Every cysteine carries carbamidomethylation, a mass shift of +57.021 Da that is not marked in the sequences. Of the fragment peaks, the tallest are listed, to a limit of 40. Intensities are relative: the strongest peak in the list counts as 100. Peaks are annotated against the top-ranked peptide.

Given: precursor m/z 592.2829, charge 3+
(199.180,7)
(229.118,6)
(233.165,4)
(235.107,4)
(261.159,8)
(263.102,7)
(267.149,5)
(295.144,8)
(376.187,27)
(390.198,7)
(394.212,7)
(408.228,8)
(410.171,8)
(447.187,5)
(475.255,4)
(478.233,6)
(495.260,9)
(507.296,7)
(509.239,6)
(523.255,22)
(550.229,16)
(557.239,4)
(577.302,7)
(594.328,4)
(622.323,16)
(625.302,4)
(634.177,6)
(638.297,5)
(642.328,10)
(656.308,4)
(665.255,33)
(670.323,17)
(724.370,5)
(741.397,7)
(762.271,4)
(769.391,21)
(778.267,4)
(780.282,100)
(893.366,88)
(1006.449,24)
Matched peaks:
internal DL	229.12
internal LF-CO	233.17
a2	235.11
internal LF	261.16
b2	263.10
internal FF-CO	267.15
internal FF	295.14
b3	376.19
y3	390.20
internal FFV	394.21
internal LFF	408.23
y7^2+	447.19
a4	495.26
internal LFFV	507.30
b4	523.26
y4	550.23
a5	642.33
y5	665.26
b5	670.32
a6	741.40
y6-H2O	762.27
b6	769.39
y6	780.28
y7	893.37
y8	1006.45
Plausible peptides:
  FDLFFVILDDCNEK (confidence 0.99)
Formula: C82H119N17O25S; Theoretical neutral mass: 1773.8284 Da; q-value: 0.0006; Source protein: DNA replication licensing factor MCM6 (MCM6, P53091); Protein positions: 709-722; Species: Saccharomyces cerevisiae; Measured neutral mass: 1773.827 Da

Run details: The sample was obtained from Saccharomyces cerevisiae. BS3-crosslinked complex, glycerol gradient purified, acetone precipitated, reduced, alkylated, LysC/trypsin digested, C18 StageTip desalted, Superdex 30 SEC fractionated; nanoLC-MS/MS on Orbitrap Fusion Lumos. Recorded for this sample: run type: fraction series; material: purified MCM2-7 double hexamer-Sld3/Sld7 protein complex; treatment: BS3 crosslinking; dose: 5 mM BS3; extract: tryptic peptides, size exclusion enriched crosslinked peptides; fraction: SEC fraction 9. Protease: trypsin. Spectra were acquired on Orbitrap Fusion Lumos.